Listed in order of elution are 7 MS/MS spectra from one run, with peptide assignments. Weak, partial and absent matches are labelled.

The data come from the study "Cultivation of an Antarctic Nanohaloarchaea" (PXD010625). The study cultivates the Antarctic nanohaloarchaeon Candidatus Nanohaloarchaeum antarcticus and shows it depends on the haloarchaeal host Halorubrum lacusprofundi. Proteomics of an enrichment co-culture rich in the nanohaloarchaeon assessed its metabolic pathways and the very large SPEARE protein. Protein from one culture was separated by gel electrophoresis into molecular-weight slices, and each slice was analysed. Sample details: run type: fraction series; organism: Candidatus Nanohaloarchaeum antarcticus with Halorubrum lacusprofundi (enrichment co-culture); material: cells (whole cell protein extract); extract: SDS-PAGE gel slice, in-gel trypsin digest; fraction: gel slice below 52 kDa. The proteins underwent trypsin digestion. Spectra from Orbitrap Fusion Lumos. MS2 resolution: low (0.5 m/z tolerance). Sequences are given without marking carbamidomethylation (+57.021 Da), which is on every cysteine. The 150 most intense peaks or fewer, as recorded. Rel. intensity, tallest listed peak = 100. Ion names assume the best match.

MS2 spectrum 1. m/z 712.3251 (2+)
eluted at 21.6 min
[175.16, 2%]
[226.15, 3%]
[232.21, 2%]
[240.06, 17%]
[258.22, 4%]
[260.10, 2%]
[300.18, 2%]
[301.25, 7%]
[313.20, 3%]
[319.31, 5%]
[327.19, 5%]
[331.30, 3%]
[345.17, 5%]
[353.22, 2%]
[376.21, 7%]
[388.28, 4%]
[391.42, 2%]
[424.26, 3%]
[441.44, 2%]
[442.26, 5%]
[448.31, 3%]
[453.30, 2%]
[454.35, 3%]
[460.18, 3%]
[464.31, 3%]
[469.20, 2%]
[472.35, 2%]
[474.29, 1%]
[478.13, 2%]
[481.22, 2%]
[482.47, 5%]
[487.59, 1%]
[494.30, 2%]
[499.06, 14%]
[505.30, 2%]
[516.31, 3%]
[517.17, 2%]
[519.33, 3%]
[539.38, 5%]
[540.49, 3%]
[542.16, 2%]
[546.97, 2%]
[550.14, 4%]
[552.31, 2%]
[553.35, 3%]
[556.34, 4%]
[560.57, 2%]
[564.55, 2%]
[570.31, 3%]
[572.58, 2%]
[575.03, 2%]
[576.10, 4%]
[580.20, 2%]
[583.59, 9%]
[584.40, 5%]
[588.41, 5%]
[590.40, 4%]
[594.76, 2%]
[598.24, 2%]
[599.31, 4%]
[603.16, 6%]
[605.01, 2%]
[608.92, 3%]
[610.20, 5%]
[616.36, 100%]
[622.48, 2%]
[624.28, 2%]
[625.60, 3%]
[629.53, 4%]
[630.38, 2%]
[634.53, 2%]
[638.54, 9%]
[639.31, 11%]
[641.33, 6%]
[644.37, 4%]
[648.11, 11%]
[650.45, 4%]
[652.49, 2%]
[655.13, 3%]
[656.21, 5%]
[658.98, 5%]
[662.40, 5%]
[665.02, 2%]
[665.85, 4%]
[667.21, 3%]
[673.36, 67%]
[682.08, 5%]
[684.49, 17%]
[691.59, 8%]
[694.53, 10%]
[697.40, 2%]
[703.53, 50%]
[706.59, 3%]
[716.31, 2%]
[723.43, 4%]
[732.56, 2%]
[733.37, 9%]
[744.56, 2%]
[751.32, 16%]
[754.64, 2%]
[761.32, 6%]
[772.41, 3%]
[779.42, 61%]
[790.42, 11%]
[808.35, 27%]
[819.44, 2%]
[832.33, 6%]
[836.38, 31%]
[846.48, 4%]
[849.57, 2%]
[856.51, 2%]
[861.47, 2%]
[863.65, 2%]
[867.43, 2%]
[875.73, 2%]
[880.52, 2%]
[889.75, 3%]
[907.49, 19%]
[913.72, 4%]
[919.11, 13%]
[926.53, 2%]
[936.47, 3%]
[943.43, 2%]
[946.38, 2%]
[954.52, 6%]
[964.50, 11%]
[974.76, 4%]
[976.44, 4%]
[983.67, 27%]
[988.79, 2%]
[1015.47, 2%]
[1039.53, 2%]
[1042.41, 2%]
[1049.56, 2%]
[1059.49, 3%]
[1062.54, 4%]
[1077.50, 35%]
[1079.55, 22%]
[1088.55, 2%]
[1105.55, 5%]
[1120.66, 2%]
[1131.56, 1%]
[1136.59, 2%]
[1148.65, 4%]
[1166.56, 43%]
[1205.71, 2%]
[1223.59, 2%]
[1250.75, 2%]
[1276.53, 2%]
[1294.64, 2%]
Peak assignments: -
Likeliest peptide: none found

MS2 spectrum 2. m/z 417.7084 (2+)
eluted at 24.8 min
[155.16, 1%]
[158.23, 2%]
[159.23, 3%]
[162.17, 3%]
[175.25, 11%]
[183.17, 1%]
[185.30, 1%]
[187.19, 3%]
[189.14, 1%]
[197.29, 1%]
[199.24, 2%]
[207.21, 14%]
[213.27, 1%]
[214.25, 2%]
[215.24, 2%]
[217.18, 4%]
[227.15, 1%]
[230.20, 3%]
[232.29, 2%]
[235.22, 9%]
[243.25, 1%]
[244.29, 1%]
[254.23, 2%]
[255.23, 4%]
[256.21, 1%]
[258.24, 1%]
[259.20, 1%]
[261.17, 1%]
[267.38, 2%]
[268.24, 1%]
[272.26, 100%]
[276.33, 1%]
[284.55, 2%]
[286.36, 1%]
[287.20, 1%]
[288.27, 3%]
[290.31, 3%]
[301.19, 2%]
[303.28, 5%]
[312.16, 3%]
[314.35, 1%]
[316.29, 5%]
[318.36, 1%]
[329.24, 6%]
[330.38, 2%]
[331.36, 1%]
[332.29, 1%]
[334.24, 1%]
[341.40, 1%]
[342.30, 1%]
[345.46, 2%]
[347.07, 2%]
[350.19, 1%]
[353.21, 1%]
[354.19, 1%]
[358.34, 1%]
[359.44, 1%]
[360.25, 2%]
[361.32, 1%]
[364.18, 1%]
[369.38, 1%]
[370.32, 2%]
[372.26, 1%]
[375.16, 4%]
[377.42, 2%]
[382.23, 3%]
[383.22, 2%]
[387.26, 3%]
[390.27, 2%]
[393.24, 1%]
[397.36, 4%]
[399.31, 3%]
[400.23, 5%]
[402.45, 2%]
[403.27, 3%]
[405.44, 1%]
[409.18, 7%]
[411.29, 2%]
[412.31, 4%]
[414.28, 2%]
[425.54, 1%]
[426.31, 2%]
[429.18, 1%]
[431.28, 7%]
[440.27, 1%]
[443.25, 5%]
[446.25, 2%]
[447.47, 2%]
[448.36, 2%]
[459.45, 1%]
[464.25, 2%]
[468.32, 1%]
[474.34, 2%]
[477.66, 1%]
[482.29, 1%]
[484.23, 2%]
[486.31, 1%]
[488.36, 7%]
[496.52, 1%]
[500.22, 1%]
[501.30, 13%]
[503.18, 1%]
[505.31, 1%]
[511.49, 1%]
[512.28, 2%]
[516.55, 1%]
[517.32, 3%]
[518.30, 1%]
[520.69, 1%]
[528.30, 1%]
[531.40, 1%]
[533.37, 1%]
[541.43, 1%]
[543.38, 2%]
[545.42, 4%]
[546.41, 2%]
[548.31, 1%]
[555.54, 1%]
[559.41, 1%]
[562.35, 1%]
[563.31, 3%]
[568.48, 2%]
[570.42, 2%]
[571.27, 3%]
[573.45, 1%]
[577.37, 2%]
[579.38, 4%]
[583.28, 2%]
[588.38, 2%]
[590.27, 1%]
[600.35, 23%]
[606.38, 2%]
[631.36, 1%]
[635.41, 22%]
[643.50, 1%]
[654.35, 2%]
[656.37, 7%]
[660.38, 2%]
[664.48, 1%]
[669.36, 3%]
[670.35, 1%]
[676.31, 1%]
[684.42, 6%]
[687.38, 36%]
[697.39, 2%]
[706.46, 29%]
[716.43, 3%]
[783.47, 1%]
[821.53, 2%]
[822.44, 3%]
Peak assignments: 175.25 y1, 207.21 a2, 217.18 b2-H2O, 235.22 b2, 254.23 y2-H2O, 255.23 y2-NH3, 272.26 y2, 316.29 b3-H2O, 370.32 y3-NH3, 387.26 y3, 431.28 b4-NH3, 501.30 y4, 563.31 b5, 600.35 y5, 669.36 y6-H2O, 670.35 y6-H2O M+1, 687.38 y6
Likeliest peptide: FSVNDPR (prob. 95%)
Mass error: -1.1 ppm
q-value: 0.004
Order taken from the database: none

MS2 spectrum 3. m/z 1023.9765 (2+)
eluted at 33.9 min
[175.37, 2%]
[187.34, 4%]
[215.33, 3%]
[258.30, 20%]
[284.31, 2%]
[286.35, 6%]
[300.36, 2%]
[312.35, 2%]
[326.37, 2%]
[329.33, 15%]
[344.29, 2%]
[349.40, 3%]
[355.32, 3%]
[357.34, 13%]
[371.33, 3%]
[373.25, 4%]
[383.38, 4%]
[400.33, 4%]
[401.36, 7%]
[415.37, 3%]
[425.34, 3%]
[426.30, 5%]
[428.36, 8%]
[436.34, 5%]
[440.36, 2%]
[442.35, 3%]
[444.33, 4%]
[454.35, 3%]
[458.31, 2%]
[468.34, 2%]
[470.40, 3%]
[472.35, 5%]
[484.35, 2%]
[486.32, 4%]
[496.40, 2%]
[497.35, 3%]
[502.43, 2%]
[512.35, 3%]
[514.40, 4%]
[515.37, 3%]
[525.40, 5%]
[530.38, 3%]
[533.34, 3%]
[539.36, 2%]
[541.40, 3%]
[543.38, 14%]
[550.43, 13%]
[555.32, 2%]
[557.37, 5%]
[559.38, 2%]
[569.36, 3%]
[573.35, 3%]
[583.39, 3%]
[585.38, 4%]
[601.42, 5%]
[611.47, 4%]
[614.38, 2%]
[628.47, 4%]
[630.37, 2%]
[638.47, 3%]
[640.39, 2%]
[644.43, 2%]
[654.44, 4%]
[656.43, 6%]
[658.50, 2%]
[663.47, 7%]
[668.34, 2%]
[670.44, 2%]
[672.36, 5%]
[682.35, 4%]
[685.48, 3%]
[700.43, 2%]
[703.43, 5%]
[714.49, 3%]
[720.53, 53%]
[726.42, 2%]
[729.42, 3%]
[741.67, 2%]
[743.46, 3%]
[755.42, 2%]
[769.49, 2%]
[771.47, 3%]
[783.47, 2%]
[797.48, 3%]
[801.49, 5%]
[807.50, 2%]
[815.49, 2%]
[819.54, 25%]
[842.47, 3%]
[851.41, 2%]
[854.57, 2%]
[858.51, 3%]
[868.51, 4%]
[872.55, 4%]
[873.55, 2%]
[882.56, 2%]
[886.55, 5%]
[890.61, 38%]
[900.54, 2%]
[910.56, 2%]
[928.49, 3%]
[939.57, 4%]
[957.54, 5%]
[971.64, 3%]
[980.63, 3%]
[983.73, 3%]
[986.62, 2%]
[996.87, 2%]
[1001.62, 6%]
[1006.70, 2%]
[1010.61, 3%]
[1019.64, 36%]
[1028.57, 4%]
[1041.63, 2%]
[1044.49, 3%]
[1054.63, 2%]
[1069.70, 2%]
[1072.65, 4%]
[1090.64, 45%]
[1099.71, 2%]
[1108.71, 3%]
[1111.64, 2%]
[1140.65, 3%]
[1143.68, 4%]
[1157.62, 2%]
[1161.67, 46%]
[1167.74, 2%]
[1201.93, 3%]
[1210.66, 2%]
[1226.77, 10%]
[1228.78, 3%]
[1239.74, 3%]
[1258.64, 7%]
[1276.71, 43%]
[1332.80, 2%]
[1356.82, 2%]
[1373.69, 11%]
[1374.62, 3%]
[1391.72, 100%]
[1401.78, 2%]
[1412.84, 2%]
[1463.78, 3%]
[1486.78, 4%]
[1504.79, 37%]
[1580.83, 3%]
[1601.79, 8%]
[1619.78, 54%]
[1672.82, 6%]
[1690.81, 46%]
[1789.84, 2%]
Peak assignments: 300.36 b3, 400.33 a4, 428.36 b4, 484.35 y4-H2O, 502.43 y4, 539.36 b5-H2O, 557.37 b5, 583.39 y5-H2O, 601.42 y5, 628.47 a6, 638.47 b6-H2O, 654.44 y6-H2O, 656.43 b6, 672.36 y6, 726.42 y7-NH3, 743.46 y7, 858.51 y8, 939.57 y9-H2O, 957.54 y9, 1041.63 y10-NH3, 1072.65 b10-H2O, 1090.64 b10, 1226.77 y12-H2O, 1373.69 y13-H2O, 1391.72 y13, 1601.79 y15-H2O, 1619.78 y15
Likeliest peptide: ALDQEVM[+15.9949]EGTVDAAVHSMK (prob. 35%)

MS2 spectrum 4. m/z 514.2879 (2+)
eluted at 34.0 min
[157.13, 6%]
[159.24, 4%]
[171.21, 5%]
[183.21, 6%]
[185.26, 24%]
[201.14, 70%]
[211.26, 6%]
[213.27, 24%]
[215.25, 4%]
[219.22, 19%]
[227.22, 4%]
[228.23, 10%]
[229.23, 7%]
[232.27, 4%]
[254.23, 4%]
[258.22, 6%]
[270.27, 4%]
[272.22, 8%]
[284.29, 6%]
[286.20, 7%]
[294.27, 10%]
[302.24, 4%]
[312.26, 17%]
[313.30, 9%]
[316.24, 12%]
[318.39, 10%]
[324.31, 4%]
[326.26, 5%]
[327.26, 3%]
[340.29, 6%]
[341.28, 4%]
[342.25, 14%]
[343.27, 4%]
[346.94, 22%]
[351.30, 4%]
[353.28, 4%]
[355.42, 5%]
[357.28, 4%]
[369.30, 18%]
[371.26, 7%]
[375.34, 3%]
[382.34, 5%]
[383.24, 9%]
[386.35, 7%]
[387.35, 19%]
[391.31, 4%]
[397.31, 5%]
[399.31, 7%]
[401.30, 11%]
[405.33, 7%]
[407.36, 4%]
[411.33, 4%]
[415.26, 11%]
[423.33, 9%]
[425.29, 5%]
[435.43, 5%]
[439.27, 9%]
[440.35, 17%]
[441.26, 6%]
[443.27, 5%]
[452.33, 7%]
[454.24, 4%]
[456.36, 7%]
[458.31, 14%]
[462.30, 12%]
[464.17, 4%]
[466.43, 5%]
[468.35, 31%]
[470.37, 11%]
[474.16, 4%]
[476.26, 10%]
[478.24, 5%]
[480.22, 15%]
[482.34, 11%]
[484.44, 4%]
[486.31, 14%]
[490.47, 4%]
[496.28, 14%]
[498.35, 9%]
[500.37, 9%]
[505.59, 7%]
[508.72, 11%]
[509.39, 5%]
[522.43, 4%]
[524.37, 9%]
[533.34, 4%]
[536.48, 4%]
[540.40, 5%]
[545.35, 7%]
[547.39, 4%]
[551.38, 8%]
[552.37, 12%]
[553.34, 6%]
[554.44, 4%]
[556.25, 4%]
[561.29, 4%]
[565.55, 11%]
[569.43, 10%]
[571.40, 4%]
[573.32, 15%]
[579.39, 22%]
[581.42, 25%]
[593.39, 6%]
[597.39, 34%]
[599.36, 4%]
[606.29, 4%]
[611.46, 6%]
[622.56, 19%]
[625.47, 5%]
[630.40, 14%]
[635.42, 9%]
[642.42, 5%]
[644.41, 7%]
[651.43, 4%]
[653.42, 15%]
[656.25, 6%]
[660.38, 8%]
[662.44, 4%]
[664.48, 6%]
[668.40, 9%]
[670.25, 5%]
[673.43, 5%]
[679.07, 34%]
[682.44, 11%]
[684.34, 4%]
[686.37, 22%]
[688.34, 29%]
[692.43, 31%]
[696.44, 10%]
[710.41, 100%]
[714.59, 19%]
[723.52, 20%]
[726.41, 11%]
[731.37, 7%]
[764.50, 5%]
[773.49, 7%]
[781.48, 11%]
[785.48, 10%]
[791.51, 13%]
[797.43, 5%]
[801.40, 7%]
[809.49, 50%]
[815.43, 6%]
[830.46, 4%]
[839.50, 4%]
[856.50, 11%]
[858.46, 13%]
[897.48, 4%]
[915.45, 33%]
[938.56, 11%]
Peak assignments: 185.26 a2, 201.14 y2-H2O, 213.27 b2, 219.22 y2, 342.25 b3, 439.27 b4, 476.26 y5, 552.37 b5, 635.42 b6-H2O, 653.42 b6, 668.40 y7-H2O, 686.37 y7, 692.43 b7-H2O, 710.41 b7, 791.51 b8-H2O, 797.43 y8-H2O, 809.49 b8, 815.43 y8, 938.56 b9
Likeliest peptide: LVEPLTGVEA (prob. 95%)
Mass error: +1.5 ppm
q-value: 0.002
Order taken from the database: L1-V2

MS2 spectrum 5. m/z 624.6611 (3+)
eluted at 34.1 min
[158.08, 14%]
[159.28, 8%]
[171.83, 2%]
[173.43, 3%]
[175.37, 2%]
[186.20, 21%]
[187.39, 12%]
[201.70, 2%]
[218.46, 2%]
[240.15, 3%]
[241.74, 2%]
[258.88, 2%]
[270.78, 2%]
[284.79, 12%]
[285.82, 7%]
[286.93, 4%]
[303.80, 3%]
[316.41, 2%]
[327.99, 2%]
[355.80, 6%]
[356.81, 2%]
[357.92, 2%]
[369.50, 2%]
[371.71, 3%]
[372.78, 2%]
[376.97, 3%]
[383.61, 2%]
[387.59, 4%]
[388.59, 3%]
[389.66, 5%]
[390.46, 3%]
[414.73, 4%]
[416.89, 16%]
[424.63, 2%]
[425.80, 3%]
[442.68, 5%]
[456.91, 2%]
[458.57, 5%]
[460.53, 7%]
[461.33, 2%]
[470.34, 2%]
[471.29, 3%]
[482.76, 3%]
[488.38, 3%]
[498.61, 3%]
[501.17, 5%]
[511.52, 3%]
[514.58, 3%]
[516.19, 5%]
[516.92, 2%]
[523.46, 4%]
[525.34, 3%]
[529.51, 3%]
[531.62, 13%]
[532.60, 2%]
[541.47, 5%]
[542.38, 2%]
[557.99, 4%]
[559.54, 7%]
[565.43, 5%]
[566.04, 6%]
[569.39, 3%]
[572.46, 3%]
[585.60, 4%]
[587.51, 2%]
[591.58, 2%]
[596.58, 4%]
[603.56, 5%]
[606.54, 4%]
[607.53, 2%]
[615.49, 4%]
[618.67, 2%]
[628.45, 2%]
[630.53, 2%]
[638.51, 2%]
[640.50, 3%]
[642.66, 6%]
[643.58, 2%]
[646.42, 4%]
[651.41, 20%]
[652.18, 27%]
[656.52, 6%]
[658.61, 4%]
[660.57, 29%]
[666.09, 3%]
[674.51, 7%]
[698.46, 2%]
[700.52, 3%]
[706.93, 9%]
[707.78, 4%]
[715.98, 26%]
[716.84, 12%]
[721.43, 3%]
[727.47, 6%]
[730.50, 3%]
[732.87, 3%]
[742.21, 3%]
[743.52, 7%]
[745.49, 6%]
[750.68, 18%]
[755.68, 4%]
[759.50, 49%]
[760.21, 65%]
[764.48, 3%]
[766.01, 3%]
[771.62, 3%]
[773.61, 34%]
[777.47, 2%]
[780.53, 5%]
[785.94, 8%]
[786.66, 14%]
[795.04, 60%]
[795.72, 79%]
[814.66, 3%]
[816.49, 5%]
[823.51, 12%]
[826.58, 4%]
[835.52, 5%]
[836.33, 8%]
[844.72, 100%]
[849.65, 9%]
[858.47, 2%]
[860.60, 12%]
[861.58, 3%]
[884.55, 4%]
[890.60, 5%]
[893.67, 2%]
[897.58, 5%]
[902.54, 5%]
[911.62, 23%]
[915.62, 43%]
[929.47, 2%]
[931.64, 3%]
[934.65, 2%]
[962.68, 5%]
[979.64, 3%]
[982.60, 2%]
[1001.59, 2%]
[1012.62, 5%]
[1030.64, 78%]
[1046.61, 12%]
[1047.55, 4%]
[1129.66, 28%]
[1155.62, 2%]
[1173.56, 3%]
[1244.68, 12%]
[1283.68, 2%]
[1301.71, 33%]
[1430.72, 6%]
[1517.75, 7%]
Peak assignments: -
Likeliest peptide: no confident match

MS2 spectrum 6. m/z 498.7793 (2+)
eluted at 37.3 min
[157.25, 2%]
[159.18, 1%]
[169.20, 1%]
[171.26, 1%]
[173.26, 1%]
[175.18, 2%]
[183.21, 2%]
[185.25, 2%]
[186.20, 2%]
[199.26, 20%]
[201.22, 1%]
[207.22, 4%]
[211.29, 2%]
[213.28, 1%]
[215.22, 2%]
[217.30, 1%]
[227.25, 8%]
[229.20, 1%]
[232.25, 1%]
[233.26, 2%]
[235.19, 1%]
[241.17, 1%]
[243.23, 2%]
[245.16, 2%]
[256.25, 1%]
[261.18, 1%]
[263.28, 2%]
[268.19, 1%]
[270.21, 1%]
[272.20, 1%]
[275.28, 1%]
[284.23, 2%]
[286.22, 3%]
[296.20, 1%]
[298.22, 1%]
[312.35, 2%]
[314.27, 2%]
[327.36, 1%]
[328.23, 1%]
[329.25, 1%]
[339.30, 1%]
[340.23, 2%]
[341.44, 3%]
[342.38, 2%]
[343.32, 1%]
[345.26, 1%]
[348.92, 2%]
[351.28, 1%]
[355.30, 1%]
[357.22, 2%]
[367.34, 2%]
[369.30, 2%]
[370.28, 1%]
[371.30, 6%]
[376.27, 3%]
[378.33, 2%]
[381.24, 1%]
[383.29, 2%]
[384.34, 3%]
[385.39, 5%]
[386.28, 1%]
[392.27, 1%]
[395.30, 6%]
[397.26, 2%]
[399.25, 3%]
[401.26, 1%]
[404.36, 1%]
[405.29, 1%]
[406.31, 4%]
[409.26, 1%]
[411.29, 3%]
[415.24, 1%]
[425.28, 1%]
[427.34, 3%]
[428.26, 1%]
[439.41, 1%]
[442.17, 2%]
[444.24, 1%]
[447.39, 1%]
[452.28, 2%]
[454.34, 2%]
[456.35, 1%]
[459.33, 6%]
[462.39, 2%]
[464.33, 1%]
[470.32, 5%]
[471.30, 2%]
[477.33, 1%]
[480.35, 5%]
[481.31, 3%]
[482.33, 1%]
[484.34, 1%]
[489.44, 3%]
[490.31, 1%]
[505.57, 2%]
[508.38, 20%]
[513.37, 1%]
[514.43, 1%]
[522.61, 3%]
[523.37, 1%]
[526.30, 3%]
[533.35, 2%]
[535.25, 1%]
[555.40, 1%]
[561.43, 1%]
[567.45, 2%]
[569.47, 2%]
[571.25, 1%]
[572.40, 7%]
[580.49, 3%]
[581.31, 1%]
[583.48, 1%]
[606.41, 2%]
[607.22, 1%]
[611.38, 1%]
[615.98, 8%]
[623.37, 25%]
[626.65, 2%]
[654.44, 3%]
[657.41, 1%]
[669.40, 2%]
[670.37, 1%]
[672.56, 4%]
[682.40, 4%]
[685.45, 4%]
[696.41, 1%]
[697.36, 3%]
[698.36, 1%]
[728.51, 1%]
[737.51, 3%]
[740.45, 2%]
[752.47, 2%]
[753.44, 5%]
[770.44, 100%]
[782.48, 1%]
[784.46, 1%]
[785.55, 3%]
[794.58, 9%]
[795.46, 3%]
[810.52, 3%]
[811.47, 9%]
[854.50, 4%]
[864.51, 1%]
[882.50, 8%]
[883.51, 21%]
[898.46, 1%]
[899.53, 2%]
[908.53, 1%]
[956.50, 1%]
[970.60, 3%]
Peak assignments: 175.18 y1, 199.26 a2, 227.25 b2, 395.30 y3, 489.44 b4, 490.31 b4 M+1, 508.38 y4, 606.41 y5-NH3, 607.22 y5-NH3 M+1, 623.37 y5, 737.51 a6, 752.47 y6-H2O, 753.44 y6-NH3, 770.44 y6, 794.58 a7, 883.51 y7
Likeliest peptide: LLFDLYGR (prob. 95%)
Mass error: +0.0 ppm
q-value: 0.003
Order taken from the database: Y6-G7

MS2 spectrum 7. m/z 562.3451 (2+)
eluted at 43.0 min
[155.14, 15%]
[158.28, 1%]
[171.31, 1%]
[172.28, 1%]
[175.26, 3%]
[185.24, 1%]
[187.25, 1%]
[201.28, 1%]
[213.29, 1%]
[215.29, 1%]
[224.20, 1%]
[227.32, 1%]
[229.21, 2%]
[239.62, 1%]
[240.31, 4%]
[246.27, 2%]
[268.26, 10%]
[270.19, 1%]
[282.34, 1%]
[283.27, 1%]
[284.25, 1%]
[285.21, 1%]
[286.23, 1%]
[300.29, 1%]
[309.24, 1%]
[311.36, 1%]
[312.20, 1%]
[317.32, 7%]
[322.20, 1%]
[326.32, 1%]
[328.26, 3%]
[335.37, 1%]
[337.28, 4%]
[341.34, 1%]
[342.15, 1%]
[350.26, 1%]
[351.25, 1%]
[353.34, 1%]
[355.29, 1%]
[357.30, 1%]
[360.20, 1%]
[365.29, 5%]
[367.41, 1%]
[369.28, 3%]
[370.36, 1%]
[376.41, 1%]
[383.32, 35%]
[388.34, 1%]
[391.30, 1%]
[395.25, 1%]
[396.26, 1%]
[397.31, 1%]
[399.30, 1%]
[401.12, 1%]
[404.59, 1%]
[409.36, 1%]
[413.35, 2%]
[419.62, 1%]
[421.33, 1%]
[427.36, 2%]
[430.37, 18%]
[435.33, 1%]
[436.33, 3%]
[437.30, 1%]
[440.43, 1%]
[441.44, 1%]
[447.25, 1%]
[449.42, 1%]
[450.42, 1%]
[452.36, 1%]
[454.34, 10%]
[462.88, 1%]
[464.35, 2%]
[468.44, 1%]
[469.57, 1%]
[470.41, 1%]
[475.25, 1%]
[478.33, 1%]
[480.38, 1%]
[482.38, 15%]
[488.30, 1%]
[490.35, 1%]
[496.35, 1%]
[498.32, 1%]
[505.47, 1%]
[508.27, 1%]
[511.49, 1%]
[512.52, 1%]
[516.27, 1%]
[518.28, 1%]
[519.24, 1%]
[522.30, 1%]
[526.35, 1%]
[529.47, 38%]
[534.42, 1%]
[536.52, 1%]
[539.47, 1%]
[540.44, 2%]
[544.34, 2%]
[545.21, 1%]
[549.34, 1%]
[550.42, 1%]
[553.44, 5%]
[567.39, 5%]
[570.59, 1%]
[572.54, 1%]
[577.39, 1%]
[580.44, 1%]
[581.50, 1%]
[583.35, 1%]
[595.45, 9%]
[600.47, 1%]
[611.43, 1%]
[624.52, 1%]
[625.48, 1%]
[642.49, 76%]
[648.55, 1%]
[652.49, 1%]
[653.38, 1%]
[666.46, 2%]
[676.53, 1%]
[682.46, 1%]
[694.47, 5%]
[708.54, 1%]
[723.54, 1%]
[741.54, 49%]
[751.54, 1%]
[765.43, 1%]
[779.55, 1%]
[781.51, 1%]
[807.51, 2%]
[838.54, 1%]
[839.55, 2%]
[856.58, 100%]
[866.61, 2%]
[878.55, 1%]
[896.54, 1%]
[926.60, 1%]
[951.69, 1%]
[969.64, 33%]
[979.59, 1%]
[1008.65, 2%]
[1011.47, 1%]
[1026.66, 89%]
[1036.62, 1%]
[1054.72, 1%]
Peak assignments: 175.26 y1, 369.28 b3, 370.36 b3 M+1, 454.34 a4, 464.35 b4-H2O, 482.38 b4, 529.47 y4, 553.44 precursor-H2O++, 567.39 a5, 595.45 b5, 642.49 y5
Likeliest peptide: [-17.0265]-QEKLILLQR (prob. 60%)